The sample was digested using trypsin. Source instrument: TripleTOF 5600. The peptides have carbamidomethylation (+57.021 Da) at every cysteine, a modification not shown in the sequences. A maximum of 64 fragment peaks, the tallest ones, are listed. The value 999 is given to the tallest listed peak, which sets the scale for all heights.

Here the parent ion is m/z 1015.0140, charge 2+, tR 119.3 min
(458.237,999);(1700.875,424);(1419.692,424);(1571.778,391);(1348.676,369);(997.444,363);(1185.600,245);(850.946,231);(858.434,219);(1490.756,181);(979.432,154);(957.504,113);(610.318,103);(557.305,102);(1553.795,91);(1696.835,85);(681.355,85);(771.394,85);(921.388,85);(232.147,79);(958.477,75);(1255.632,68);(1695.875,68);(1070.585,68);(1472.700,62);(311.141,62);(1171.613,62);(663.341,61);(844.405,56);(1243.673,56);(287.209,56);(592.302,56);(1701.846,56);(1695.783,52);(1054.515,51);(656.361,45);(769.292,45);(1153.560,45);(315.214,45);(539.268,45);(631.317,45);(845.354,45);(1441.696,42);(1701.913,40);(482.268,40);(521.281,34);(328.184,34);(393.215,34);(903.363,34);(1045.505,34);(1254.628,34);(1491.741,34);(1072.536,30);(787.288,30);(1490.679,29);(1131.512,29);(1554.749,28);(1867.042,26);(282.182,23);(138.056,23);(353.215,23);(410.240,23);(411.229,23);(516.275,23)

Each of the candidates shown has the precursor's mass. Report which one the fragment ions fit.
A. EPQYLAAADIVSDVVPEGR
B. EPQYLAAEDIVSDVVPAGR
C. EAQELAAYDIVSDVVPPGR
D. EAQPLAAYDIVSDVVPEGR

D, EAQPLAAYDIVSDVVPEGR. The counts of b and y ions that match are 14 for A, 1 for B, 2 for C and 20 for D.

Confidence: 99%
Labelled peaks: 458.237 is y4, 1700.875 is y16, 1419.692 is y13, 1571.778 is b15, 1348.676 is y12, 1185.600 is y11, 850.946 is y16 2+, 858.434 is y8, 1490.756 is y14, 957.504 is y9, 610.318 is b6, 557.305 is y5, 1553.795 is b15-H2O, 681.355 is b7, 771.394 is y7, 1070.585 is y10, 1472.700 is b14, 311.141 is b3-H2O, 1171.613 is b11, 663.341 is b7-H2O, 844.405 is b8, 592.302 is b6-H2O, 1054.515 is b10-H2O, 656.361 is y6, 521.281 is b5-H2O, 328.184 is int(DIV), 1072.536 is b10, 1554.749 is b15-NH3, 282.182 is int(PLA), 353.215 is int(PLAA), 410.240 is int(AQPL)